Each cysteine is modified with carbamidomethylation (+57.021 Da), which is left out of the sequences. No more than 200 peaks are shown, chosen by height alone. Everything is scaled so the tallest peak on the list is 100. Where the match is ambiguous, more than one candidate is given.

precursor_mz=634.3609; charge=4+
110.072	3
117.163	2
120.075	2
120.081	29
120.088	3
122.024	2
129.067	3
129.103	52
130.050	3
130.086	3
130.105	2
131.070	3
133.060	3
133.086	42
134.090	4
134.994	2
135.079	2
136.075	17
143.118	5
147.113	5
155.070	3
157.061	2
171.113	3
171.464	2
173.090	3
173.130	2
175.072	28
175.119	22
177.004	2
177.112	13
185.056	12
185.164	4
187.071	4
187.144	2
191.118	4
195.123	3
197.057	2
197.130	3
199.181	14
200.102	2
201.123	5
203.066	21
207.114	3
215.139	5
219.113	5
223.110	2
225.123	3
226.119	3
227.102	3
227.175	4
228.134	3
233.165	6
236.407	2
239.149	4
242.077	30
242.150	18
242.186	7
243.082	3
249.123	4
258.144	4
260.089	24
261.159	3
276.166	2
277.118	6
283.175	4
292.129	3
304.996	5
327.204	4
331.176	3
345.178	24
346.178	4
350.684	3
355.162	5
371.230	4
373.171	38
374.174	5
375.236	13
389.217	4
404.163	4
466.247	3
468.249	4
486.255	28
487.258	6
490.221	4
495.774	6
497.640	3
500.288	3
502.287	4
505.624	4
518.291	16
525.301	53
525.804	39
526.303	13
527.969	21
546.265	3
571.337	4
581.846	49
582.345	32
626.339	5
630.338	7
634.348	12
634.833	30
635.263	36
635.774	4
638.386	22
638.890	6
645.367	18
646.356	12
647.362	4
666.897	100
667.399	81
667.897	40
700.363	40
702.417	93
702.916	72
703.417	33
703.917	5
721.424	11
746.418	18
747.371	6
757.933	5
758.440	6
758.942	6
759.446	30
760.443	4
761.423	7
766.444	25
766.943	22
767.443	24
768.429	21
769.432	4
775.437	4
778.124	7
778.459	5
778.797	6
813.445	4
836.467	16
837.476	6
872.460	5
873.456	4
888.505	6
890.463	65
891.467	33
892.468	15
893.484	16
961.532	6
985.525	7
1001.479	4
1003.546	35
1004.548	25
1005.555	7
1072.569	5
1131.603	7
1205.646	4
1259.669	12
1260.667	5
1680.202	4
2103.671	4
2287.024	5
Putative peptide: DSGLLKFEIQAGLLGRPINHTVR
Probability: 99%
Mass error: +0.6 ppm
Matched intensity: 69%
Protein's organism: Homo sapiens
Stretches of unproven order: D1-S2, K6-F7, G15-R16, P17-I18, N19-H20, T21-V22
Fragment assignments:
110.072	H immonium
120.081	F immonium
129.067	internal AG
143.118	internal GL-CO
171.113	internal GL
173.130	internal TV-CO
175.072	a(2)
175.119	y(1)
185.056	b(2)-H2O
199.181	internal LL-CO
200.102	internal QA
201.123	internal TV
203.066	b(2)
227.175	internal LL
228.134	internal IN
242.077	b(3)-H2O
242.150	internal IQ
242.186	internal LK
243.082	b(3)-H2O iso1
249.123	internal FE-CO
258.144	internal SGL
260.089	b(3)
277.118	internal FE
345.178	a(4)
346.178	a(4) iso1
355.162	b(4)-H2O
371.230	internal SGLL
373.171	b(4)
374.174	b(4) iso1
375.236	y(3)
468.249	b(5)-H2O
486.255	b(5)
487.258	b(5) iso1
525.301	y(9)++
525.804	y(9)++ iso1
526.303	y(9)++ iso2
581.846	y(10)++
582.345	y(10)++ iso1
626.339	y(5)
630.338	b(12)++
638.386	y(11)++
638.890	y(11)++ iso1
666.897	y(12)++
667.399	y(12)++ iso1
667.897	y(12)++ iso2
702.417	y(13)++
702.916	y(13)++ iso1
703.417	y(13)++ iso2
703.917	y(13)++ iso3
721.424	y(19)+++
757.933	y(14)-NH3++
758.440	y(14)-NH3++ iso1
758.942	y(14)-NH3++ iso2
761.423	b(7)
766.444	y(14)++
766.943	y(14)++ iso1
767.443	y(14)++ iso2
778.124	y(21)+++
778.459	y(21)+++ iso1
778.797	y(21)+++ iso2
836.467	y(7)
837.476	y(7) iso1
872.460	b(8)-H2O
873.456	b(8)-H2O iso1
890.463	b(8)
891.467	b(8) iso1
892.468	b(8) iso2
985.525	b(9)-H2O
1003.546	b(9)
1004.548	b(9) iso1
1005.555	b(9) iso2
1131.603	b(10)
1259.669	b(12)
1260.667	b(12) iso1

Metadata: The sample material stems from Homo sapiens. The sample was digested using trypsin. The spectra were recorded with HCD fragmentation.